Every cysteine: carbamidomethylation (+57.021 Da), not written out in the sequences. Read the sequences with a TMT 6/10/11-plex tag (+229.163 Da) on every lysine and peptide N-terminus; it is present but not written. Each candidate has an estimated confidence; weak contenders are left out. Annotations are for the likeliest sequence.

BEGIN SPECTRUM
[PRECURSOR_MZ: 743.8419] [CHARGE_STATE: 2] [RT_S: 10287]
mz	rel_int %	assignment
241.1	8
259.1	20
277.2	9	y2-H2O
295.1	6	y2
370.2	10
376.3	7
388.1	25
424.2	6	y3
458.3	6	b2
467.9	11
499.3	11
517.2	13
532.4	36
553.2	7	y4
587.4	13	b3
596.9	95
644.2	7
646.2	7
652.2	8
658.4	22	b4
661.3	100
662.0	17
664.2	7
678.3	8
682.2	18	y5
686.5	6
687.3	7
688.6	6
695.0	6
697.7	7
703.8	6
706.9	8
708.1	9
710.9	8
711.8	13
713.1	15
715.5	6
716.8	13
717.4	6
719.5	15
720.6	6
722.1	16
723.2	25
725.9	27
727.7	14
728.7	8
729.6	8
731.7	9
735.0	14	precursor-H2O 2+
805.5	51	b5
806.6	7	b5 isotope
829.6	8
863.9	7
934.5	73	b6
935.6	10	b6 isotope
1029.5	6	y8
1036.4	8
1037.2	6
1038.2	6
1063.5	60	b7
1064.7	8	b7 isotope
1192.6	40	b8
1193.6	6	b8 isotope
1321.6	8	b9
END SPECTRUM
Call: VEEAFEEEEF
Probability: 0.99
Competing matches: nothing close
Elemental formula: C64[13C]4H96N11[15N]O25
Theoretical neutral mass: 1485.6714 Da
Error: -1.5 ppm
Protein: Titin (Ttn, A2ASS6)
Position in protein: 11308-11317
Species: Mus musculus
Observed mass: 1485.669 Da
Cleavage: one end was not made by the enzyme
Order not shown by the fragments: V1-E2

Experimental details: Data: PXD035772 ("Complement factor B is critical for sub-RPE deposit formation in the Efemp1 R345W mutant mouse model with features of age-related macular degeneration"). Material from Mus musculus was analysed. The sample was digested using trypsin. Instrument: Orbitrap Fusion Lumos; fragmentation: CID. Fragment m/z values are accurate only to about 0.5.